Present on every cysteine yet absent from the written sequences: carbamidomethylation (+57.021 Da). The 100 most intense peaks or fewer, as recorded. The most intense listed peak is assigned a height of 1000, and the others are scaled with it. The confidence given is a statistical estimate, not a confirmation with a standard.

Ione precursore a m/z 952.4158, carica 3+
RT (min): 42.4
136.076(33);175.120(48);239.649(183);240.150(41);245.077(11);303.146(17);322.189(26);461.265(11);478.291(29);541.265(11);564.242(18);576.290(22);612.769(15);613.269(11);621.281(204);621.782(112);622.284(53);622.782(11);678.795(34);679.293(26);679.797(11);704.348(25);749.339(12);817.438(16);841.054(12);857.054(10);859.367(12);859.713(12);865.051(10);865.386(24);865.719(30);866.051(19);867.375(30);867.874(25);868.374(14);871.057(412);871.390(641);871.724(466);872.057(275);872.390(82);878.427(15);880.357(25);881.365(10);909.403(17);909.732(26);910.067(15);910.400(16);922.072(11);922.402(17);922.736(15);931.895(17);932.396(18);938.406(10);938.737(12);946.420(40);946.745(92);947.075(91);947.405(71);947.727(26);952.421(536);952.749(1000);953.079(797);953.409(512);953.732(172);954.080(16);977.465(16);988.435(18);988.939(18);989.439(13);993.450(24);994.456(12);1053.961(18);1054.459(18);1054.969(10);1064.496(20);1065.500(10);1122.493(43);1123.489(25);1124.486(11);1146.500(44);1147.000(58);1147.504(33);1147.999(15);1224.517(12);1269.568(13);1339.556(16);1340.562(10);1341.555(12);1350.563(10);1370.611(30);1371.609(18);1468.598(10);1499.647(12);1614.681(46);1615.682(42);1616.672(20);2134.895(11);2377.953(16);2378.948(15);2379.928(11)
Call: EDYRGQMIEFTEDCSCLQDRFR
How sure: high
Could also be: n/a
Modified residues: only the fixed ones
Calculated mass: 2854.2109 Da
Precursor mass error: +5.1 ppm
Matched intensity: 92%
From protein: Gamma-crystallin D (CRYGD, P07320)
Residues whose order the peaks leave open: Y3-R4, G5-Q6, S15-D19
Assigned peaks:
136.076 → imm(Y)
175.120 → y1
239.649 → y3++
240.150 → y3++ isotope
245.077 → b2
322.189 → y2
461.265 → y3-NH3
478.291 → y3
541.265 → y8++
564.242 → b4
576.290 → y4-NH3
612.769 → y9-NH3++
613.269 → y9-NH3++ isotope
621.281 → y9++
621.782 → y9++ isotope
622.284 → y9++ 2nd isotope
622.782 → y9++ 3rd isotope
678.795 → y10++
679.293 → y10++ isotope
679.797 → y10++ 2nd isotope
704.348 → y5-NH3
817.438 → y6-NH3
867.375 → y13++
867.874 → y13++ isotope
868.374 → y13++ 2nd isotope
871.057 → y20+++
871.390 → y20+++ isotope
871.724 → y20+++ 2nd isotope
872.057 → y20+++ 3rd isotope
880.357 → b7
881.365 → b7 isotope
909.403 → y21+++
909.732 → y21+++ isotope
910.067 → y21+++ 2nd isotope
910.400 → y21+++ 3rd isotope
931.895 → y14++
932.396 → y14++ isotope
946.420 → parent-H2O+++
946.745 → parent-NH3+++
947.075 → parent-NH3+++ isotope
947.405 → parent-NH3+++ 2nd isotope
952.421 → parent+++
952.749 → parent+++ isotope
953.079 → parent+++ 2nd isotope
953.409 → parent+++ 3rd isotope
977.465 → y7-NH3
988.435 → y15++
988.939 → y15++ isotope
989.439 → y15++ 2nd isotope
993.450 → b8
994.456 → b8 isotope
1053.961 → y16++
1054.459 → y16++ isotope
1054.969 → y16++ 2nd isotope
1064.496 → y8-NH3
1065.500 → y8-NH3 isotope
1122.493 → b9
1123.489 → b9 isotope
1124.486 → b9 2nd isotope
1146.500 → y18++
1147.000 → y18++ isotope
1147.504 → y18++ 2nd isotope
1147.999 → y18++ 3rd isotope
1269.568 → b10
1339.556 → y10-NH3
1340.562 → y10-NH3 isotope
1341.555 → y10-NH3 2nd isotope
1370.611 → b11
1371.609 → b11 isotope
1468.598 → y11-NH3
1499.647 → b12
1614.681 → b13
1615.682 → b13 isotope
1616.672 → b13 2nd isotope
2377.953 → b19
2378.948 → b19 isotope

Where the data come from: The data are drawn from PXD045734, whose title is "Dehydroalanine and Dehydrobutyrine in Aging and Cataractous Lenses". In terms of species, the sample is from Homo sapiens. Conditions of this sample: material: lens fiber cells; extract: urea-insoluble fraction; lens region: inner nucleus. The proteins were cleaved with trypsin. The peptide ions were fragmented by HCD; the mass spectrometer was Q Exactive.